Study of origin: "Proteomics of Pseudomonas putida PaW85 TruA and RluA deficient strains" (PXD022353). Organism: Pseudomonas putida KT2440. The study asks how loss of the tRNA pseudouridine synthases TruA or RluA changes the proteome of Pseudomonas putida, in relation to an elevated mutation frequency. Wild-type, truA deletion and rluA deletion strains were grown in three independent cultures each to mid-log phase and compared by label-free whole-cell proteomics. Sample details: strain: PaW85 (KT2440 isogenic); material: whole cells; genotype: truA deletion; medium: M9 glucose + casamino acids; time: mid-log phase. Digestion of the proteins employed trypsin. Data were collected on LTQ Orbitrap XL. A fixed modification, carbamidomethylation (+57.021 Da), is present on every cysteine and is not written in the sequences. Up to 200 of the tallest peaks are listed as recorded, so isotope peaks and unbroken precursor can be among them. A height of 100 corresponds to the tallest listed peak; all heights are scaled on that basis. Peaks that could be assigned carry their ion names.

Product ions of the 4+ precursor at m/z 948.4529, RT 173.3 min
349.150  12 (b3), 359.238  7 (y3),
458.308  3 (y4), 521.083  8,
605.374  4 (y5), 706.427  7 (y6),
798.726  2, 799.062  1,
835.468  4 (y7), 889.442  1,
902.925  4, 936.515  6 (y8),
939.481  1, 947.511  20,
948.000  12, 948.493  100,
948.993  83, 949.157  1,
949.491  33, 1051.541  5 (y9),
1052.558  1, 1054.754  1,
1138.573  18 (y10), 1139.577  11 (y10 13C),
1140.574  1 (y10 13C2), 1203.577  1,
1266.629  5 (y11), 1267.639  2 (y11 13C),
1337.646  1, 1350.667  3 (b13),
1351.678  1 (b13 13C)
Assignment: GQYIAGYSEGKPVPGYLEEDNANAQSDTETFVALR via the M+1 peak
Certainty: fairly high, 85%
Modified residues: none
Theoretical neutral mass: 3788.7806 Da